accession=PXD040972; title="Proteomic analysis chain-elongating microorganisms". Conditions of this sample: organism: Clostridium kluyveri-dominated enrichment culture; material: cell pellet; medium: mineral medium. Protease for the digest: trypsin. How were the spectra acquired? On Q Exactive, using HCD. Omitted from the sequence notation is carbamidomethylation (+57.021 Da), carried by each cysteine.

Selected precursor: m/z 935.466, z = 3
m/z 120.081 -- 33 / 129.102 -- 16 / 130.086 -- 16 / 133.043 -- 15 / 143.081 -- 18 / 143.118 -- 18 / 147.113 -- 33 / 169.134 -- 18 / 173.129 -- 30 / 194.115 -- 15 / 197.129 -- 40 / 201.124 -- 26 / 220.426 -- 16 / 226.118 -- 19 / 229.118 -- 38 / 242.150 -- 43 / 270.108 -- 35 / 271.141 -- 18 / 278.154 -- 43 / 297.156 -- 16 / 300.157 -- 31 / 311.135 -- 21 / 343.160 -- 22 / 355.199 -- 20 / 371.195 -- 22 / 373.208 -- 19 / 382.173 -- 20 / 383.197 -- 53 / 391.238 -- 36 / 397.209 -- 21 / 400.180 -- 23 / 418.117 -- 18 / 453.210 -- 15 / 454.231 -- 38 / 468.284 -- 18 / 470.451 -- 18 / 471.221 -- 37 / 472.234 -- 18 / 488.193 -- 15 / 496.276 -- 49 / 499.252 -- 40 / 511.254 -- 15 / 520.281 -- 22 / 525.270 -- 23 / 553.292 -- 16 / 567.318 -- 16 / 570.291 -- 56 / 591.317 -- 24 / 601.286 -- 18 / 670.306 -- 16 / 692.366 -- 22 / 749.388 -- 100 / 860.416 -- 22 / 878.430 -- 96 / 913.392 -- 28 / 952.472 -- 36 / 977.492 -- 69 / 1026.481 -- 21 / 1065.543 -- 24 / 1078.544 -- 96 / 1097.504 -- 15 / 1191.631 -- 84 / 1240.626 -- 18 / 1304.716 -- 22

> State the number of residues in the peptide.
The peptide has 27 residues.

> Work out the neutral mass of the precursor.
Result 2803.376 Da; calc: (m/z − 1.00728) × 3.

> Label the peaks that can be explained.
147.113: y1; 278.154: y2; 391.238: y3; 520.281: y4; 591.317: y5; 692.366: y6; 749.388: y7; 878.430: y8; 977.492: y9; 1078.544: y10; 1191.631: y11; 1304.716: y12; 300.157: b3; 371.195: b4; 499.252: b6; 129.102: y1-H2O; 130.086: y1-NH3; 860.416: y8-H2O; 143.118: a2; 173.129: int SI-CO; 201.124: int SI; 226.118: int GAP; 229.118: int VE; 242.150: int IQ; 270.108: int PDG; 297.156: int AGAP; 496.276: int PDGLI; 133.043: imm. C(cam)

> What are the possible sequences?
AVEAGAPDGLIQCMSILTVEGTAELMK
Est. probability: 99%

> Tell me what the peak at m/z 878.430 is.
The signal at m/z 878.430 is annotated y8: the last 8 residues (EGTAELMK), charge 1+.